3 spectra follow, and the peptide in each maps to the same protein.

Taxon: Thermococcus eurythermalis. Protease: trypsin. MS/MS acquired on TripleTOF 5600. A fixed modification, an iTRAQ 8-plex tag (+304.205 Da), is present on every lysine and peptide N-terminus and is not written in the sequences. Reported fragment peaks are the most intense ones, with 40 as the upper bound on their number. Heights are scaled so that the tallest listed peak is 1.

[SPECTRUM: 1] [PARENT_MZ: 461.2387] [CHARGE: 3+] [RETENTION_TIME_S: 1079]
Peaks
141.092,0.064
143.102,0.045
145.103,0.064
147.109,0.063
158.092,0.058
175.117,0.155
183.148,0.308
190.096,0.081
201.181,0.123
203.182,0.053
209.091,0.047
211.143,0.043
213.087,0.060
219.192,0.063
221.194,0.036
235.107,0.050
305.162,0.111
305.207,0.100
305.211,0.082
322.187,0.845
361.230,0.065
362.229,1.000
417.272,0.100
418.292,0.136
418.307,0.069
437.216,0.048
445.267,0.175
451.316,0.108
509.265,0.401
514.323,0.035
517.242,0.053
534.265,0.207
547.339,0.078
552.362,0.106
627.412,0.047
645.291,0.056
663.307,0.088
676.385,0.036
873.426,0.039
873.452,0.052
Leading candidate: GM(ox)PIEPDFR - very strong, 99%
Peaks accounted for: 158.09 [y1-NH3], 175.12 [y1], 183.15 [internal PI-CO], 211.14 [internal PI], 213.09 [internal PD], 305.16 [y2-NH3], 305.21 [whole tag], 322.19 [y2], 362.23 [b1], 437.22 [y3], 445.27 [b2-CH4SO], 509.27 [b2], 517.24 [y4-NH3], 534.27 [y4], 645.29 [y5-H2O], 663.31 [y5], 873.45 [y7]

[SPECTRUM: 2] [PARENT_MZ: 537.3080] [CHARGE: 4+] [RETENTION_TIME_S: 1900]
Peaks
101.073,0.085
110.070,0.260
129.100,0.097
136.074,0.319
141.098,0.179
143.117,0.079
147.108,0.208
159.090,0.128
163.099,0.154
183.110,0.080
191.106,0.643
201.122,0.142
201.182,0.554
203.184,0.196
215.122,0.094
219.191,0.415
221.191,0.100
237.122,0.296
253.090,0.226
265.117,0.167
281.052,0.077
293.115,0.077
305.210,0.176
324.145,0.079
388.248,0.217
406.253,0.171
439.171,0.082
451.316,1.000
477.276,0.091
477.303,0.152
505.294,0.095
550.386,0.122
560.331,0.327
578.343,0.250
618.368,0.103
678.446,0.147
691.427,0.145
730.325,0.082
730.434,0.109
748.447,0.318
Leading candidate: TATLGVTYEDIGGLK - very strong, 99%
Peaks accounted for: 136.07 [immonium Y], 305.21 [whole tag], 451.32 [y1], 560.33 [b3-H2O], 578.34 [b3], 678.45 [y4], 691.43 [b4], 730.43 [b5-H2O], 748.45 [b5]

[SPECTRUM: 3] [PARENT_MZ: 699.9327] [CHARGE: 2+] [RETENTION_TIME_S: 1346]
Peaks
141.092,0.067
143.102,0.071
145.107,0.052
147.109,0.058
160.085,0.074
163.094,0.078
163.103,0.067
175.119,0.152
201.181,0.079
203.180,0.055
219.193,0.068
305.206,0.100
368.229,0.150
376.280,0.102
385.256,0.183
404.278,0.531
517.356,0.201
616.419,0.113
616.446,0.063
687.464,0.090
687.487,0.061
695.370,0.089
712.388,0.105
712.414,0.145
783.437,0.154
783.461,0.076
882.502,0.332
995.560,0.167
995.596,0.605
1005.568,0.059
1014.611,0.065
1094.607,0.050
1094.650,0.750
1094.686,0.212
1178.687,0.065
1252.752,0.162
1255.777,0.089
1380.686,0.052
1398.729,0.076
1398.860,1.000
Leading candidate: VIVAPTEPIR - very strong, 99%
Peaks accounted for: 175.12 [y1], 368.23 [y3-NH3], 376.28 [a1], 385.26 [y3], 404.28 [b1], 517.36 [b2], 687.46 [b4], 695.37 [y6-NH3], 712.39 [y6], 783.44 [y7], 882.50 [y8], 995.60 [y9], 1014.61 [b7], 1398.86 [parent]

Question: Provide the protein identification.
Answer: ATPase AAA (TEU_11275, A0A097QWM7).

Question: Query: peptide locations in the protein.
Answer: VIVAPTEPIR (98-107), TATLGVTYEDIGGLK (174-188), GMPIEPDFR (365-373).

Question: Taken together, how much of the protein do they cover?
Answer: Coverage by residue: 34 of 796 (4%).